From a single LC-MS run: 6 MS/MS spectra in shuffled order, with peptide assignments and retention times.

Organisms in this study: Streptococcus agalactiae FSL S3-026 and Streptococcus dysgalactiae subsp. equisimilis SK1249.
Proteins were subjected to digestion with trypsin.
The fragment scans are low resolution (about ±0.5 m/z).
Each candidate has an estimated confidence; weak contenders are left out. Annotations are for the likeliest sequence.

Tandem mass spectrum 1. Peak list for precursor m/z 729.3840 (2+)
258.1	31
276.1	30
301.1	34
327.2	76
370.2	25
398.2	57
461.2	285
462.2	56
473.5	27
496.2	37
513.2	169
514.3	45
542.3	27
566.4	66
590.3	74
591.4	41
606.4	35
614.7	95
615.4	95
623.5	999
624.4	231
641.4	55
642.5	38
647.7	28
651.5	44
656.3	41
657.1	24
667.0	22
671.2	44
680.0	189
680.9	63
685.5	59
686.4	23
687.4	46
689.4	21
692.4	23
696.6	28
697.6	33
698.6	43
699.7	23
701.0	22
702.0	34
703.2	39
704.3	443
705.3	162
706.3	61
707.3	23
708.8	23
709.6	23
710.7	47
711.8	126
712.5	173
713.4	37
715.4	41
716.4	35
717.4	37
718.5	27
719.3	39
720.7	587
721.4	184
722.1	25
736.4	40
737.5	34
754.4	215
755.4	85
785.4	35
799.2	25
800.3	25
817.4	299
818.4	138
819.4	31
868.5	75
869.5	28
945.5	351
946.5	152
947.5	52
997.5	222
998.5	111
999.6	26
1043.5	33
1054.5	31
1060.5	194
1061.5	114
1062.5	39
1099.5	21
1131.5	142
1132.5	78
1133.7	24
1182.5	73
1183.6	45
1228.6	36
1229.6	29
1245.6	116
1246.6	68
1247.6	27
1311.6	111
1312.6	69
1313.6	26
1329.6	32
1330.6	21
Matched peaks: 623.5 y11^2, 720.7 parent-H2O^2, 704.3 y6, 945.5 y8, 817.4 y7, 461.2 y4, 997.5 b9, 754.4 b7, 1060.5 y9, 680.0 y12^2, 513.2 b5, 705.3 y6 iso1, 946.5 y8 iso1, 1131.5 y10, 818.4 y7 iso1, 1245.6 y11, 1061.5 y9 iso1, 1311.6 b12, 998.5 b9 iso1, 755.4 b7 iso1, 1132.5 y10 iso1, 327.2 b3, 868.5 b8, 590.3 y5, 1182.5 b11, 1312.6 b12 iso1, 1246.6 y11 iso1, 398.2 b4, 462.2 y4 iso1, 641.4 b6, 687.4 y6-NH3, 514.3 b5 iso1, 1183.6 b11 iso1, 736.4 b7-H2O, 496.2 b5-NH3, 1228.6 y11-NH3, 1043.5 y9-NH3, 258.1 y2-H2O, 1054.5 b10, 276.1 y2, 1229.6 y11-NH3 iso1, 869.5 b8 iso1, 370.2 a4
Interpretation: VLNADKINEGQEK 99%
Recorded at 31.6 min

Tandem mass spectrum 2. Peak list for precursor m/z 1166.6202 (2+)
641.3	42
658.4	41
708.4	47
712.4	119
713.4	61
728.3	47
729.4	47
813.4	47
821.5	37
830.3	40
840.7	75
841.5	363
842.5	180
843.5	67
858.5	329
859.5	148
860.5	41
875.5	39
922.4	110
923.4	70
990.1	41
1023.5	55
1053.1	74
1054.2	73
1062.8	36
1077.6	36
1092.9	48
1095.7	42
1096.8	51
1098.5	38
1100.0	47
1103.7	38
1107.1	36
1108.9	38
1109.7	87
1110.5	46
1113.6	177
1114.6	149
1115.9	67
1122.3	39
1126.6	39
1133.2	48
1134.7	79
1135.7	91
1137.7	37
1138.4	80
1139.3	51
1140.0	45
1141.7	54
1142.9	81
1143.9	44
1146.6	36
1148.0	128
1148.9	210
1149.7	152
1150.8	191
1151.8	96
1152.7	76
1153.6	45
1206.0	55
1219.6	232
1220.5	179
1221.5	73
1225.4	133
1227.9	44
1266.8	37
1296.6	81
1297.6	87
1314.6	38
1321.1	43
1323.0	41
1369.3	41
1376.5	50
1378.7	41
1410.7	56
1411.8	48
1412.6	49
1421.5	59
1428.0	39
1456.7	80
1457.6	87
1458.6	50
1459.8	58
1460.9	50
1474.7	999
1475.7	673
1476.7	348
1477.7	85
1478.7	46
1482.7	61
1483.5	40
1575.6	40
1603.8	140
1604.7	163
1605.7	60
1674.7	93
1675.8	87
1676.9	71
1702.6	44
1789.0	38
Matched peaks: 1474.7 y15, 1475.7 y15 iso1, 841.5 b8-NH3, 858.5 b8, 1219.6 y12, 842.5 b8-NH3 iso1, 1220.5 y12 iso1, 1113.6 b11, 1604.7 y16 iso1, 1114.6 b11 iso1, 859.5 b8 iso1, 1603.8 y16, 712.4 b7-NH3, 922.4 y9, 1674.7 y17, 1109.7 y22^2, 1297.6 b13, 1675.8 y17 iso1, 1456.7 y15-H2O, 923.4 y9 iso1, 713.4 b7-NH3 iso1, 1410.7 b14, 1411.8 b14 iso1, 729.4 b7, 708.4 y7, 641.3 b6-NH3, 1095.7 b11-H2O, 658.4 b6, 821.5 y8
Interpretation: NLFGLLAEPGTPSITLNDSSTGK 90%
Recorded at 76.2 min

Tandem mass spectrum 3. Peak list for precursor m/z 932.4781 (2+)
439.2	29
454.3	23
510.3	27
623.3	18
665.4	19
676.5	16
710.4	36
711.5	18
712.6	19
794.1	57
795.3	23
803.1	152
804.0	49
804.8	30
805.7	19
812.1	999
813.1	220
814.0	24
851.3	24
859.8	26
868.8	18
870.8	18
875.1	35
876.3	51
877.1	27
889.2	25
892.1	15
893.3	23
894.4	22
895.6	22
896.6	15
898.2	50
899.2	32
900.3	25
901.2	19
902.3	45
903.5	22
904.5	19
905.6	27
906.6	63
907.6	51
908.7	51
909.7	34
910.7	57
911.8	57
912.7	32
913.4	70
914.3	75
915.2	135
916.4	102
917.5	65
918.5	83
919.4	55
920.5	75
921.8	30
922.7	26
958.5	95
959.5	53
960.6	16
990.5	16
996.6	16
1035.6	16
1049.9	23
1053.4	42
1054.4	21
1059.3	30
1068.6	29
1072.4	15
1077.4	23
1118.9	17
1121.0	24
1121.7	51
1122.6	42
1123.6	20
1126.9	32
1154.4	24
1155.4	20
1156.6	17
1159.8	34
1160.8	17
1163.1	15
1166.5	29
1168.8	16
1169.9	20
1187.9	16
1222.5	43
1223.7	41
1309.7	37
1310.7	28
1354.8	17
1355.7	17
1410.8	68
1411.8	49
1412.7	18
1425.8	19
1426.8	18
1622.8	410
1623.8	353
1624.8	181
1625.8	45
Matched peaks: 812.1 y14^2, 1622.8 y14, 1623.8 y14 iso1, 803.1 y14-H2O^2, 958.5 y8, 1410.8 y12, 906.6 b8, 959.5 y8 iso1, 1121.7 y9, 1411.8 y12 iso1, 1222.5 y10, 1122.6 y9 iso1, 1309.7 y11, 710.4 y6, 439.2 y3, 1310.7 y11 iso1, 510.3 y4, 454.3 b4, 711.5 y6 iso1
Interpretation: LKPDTSTYFTSLAYEK 99%
Recorded at 54.6 min

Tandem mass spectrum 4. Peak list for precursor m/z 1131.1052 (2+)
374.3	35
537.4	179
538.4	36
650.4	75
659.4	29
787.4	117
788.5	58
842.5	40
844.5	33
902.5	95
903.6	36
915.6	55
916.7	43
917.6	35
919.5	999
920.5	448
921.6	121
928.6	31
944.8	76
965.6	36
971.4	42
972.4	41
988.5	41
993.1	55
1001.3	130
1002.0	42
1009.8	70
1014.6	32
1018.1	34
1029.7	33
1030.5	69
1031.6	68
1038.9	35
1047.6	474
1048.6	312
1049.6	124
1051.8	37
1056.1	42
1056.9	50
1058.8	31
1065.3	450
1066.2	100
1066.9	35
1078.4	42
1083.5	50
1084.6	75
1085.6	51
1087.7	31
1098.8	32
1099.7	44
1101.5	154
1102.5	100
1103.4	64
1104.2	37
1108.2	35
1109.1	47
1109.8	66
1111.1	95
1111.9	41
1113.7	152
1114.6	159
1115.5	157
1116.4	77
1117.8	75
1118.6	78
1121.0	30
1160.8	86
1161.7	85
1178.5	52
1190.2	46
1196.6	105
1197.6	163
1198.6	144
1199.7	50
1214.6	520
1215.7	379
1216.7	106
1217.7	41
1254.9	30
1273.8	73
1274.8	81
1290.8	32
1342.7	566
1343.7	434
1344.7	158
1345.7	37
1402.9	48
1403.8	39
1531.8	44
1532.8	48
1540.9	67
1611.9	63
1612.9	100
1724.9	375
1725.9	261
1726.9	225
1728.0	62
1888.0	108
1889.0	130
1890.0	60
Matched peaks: 919.5 y8, 1342.7 b12, 1214.6 b11, 1047.6 y9, 1065.3 b19^2, 920.5 y8 iso1, 1343.7 b12 iso1, 1215.7 b11 iso1, 1724.9 b16, 1048.6 y9 iso1, 1725.9 b16 iso1, 537.4 y4, 1197.6 b11-NH3, 1101.5 b10, 1198.6 b11-NH3 iso1, 1889.0 b17 iso1, 1001.3 b18^2, 1888.0 b17, 1196.6 b11-H2O, 1102.5 b10 iso1, 902.5 y8-NH3, 1160.8 y10, 650.4 y5, 1273.8 y11, 1540.9 b14, 1611.9 b15, 1083.5 b10-H2O, 1402.9 y12, 1532.8 y13 iso1, 1531.8 y13, 971.4 b9-NH3, 988.5 b9, 842.5 b8-NH3, 1403.8 y12 iso1, 903.6 y8-NH3 iso1, 538.4 y4 iso1, 374.3 y3, 1029.7 y9-H2O
Interpretation: LANSSAWEELLKPTAIYLQN 90%
Recorded at 78.9 min

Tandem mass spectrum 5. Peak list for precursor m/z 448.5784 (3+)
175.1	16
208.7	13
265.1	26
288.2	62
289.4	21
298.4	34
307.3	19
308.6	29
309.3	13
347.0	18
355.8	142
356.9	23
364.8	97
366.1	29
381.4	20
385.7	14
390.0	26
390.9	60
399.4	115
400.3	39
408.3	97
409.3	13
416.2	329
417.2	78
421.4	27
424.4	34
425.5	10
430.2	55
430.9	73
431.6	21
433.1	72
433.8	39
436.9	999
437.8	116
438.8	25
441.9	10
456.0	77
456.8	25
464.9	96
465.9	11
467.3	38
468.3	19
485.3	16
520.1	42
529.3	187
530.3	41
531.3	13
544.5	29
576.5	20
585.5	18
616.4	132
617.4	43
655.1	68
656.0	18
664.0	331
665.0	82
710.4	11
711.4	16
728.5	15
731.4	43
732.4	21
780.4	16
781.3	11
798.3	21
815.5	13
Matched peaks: 416.2 y3, 529.3 y4, 355.8 b6-H2O^2, 616.4 y5, 399.4 b7-H2O^2, 408.3 b7^2, 364.8 b6^2, 464.9 b8^2, 417.2 y3 iso1, 288.2 y2, 430.2 y7^2, 731.4 y6, 617.4 y5 iso1, 530.3 y4 iso1, 467.3 b4-H2O, 308.6 y5^2, 544.5 y9^2, 265.1 y4^2, 798.3 b7-NH3, 732.4 y6 iso1
Interpretation: QKLDQDSIQLR 90%
Recorded at 39.2 min

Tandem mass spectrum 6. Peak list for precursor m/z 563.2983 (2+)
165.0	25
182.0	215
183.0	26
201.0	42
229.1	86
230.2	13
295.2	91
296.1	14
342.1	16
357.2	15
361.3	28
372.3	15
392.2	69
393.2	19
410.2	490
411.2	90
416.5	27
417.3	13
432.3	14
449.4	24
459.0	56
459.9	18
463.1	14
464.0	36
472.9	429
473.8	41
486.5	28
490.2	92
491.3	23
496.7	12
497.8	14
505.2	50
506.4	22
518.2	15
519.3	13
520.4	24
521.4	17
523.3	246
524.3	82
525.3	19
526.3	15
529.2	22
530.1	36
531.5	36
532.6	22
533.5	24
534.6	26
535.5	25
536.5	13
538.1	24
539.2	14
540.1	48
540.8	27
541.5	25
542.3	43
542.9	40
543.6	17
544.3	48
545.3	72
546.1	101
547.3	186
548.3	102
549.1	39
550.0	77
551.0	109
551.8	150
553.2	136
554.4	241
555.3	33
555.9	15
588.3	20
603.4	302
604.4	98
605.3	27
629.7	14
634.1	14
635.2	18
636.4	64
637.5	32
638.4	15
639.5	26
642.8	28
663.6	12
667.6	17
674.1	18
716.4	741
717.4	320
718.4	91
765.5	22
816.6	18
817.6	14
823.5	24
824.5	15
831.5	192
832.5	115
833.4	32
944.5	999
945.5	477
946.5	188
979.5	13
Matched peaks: 944.5 b8, 716.4 b6, 410.2 y3, 945.5 b8 iso1, 472.9 b8^2, 717.4 b6 iso1, 603.4 b5, 523.3 y4, 554.4 parent-H2O^2, 182.0 y1, 831.5 b7, 832.5 b7 iso1, 604.4 b5 iso1, 490.2 b4, 295.2 y2, 411.2 y3 iso1, 524.3 y4 iso1, 392.2 y3-H2O, 636.4 y5, 505.2 y4-H2O, 637.5 y5 iso1, 361.3 b3, 491.3 b4 iso1, 506.4 y4-H2O iso1, 765.5 y6, 393.2 y3-H2O iso1
Interpretation: KMTEIIDLY 99%
Recorded at 62.4 min